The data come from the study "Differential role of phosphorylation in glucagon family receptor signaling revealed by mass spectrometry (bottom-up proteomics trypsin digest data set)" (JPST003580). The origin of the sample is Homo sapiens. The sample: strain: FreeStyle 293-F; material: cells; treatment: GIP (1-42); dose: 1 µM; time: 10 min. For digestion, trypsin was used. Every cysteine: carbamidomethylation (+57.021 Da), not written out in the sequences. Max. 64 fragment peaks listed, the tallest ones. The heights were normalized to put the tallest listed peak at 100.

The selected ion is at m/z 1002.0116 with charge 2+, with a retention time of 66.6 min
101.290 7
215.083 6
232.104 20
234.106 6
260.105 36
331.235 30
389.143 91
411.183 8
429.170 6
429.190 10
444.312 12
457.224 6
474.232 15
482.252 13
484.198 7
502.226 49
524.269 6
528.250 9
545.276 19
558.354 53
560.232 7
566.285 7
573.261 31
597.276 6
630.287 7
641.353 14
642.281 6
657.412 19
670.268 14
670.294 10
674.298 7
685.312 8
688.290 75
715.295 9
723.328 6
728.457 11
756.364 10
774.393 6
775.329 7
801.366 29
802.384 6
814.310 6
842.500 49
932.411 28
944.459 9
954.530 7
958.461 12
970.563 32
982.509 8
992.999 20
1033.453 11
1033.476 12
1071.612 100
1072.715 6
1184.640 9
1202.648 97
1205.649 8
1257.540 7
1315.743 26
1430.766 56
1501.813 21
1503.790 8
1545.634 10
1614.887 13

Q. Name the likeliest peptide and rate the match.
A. CVELADLMTQNAVNLAIK, 99%

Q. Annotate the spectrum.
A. [(260.105, "b2"), (331.235, "y3"), (389.143, "b3"), (444.312, "y4"), (474.232, "a4"), (502.226, "b4"), (558.354, "y5"), (573.261, "b5"), (657.412, "y6"), (670.294, "b6-H2O"), (688.290, "b6"), (728.457, "y7"), (801.366, "b7"), (842.500, "y8"), (932.411, "b8"), (970.563, "y9"), (992.999, "precursor-H2O^2+"), (1033.476, "b9"), (1071.612, "y10"), (1184.640, "y11-H2O"), (1202.648, "y11"), (1257.540, "b11-H2O"), (1315.743, "y12"), (1430.766, "y13"), (1501.813, "y14"), (1614.887, "y15")]

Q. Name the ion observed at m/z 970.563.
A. That peak, m/z 970.563, is y9: the last 9 residues (QNAVNLAIK), charge 1+.

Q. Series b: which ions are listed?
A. b2, b3, b4, b5, b6, b7, b8 and b9.

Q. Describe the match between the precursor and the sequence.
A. Calc. m/z 1002.0186, error -7.0 ppm.

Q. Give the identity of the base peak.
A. m/z 1071.612 is y10: the last 10 residues (TQNAVNLAIK), charge 1+.